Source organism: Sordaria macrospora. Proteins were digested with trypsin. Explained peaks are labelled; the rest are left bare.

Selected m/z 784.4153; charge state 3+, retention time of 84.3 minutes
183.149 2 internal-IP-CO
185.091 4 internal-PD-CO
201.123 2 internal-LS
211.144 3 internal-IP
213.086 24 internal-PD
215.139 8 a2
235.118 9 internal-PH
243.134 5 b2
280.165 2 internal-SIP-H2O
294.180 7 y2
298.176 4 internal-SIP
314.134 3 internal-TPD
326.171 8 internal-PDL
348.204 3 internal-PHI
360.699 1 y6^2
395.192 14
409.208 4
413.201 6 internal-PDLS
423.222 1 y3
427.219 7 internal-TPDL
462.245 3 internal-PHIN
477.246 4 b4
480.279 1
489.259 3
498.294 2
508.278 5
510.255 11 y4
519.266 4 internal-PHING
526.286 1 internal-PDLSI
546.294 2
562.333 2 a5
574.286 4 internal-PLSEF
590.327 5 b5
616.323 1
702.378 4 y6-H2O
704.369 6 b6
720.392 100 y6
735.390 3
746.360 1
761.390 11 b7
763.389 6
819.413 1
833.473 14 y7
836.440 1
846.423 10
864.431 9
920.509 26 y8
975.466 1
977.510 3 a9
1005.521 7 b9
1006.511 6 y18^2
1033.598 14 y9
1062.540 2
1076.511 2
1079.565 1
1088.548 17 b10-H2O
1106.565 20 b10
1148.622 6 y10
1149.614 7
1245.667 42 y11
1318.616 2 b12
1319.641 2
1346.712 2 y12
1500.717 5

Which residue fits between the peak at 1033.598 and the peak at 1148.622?
The observed gap, 115.024, agrees with the residue mass of aspartate (D), 115.027.

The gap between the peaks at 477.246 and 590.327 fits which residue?
The spacing comes out at 113.081. That corresponds to leucine or isoleucine (L/I), residue mass 113.084.

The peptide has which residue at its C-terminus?
K (lysine).

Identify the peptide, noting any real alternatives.
LEPHINGPFTPDLSIPLSEFK
Conf.: secure
Close rivals: none